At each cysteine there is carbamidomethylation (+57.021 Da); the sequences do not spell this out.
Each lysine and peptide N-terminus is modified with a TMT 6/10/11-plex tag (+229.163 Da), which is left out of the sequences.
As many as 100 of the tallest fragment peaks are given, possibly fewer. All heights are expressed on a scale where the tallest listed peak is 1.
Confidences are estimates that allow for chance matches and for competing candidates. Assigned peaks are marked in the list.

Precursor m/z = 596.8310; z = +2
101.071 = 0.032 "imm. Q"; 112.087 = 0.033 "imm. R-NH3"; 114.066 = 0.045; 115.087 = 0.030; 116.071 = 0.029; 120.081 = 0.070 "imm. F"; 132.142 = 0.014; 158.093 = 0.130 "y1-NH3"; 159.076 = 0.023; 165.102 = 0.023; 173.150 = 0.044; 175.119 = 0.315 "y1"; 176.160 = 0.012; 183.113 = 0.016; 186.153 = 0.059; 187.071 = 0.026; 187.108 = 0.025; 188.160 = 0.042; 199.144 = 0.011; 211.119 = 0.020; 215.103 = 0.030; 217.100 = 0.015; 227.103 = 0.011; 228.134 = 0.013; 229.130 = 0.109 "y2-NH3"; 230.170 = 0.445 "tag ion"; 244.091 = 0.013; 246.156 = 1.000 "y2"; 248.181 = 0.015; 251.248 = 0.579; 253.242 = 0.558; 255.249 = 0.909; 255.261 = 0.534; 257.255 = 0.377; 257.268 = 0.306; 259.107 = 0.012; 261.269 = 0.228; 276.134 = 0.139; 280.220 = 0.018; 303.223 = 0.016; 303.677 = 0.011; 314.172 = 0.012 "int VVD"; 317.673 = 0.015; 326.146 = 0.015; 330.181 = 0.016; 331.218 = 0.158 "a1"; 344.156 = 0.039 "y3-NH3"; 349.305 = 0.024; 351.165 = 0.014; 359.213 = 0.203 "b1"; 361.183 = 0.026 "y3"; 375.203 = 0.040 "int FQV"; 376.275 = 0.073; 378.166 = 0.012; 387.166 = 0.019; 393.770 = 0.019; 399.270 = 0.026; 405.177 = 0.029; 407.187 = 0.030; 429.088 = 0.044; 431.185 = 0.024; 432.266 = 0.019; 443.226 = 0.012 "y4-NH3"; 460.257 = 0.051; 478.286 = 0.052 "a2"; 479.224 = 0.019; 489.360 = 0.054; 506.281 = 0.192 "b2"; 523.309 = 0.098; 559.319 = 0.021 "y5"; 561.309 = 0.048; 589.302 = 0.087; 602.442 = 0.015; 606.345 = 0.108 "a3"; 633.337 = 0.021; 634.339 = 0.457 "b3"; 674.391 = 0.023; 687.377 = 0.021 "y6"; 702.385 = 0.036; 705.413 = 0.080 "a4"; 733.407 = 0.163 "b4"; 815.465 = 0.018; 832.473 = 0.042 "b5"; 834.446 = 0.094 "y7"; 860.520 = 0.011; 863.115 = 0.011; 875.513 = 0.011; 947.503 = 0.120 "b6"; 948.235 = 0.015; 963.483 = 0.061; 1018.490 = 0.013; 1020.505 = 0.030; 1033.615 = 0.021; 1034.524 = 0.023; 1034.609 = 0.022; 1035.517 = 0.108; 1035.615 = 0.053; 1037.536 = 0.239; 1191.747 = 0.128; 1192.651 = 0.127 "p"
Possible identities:
#1 EFQVVDAR (secure)
Modified residues: only the fixed ones | Molecular formula: C50[13C]4H86N13[15N]O16 | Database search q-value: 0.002 | Order not fixed by the main ion series: none

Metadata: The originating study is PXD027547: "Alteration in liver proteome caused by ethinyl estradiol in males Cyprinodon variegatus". The sample comes from Cyprinodon variegatus. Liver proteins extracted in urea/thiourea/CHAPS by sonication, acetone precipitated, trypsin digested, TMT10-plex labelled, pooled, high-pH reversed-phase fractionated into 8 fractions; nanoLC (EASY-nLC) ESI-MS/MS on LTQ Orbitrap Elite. Recorded for this sample: run type: fraction series; material: liver; sex: male; TMT mix: 5 ethinyl estradiol 100 ng/L pools and 5 solvent control (DMSO) pools; time: 7 days exposure. Proteolytic enzyme: trypsin. The instrument in this experiment was LTQ Orbitrap Elite.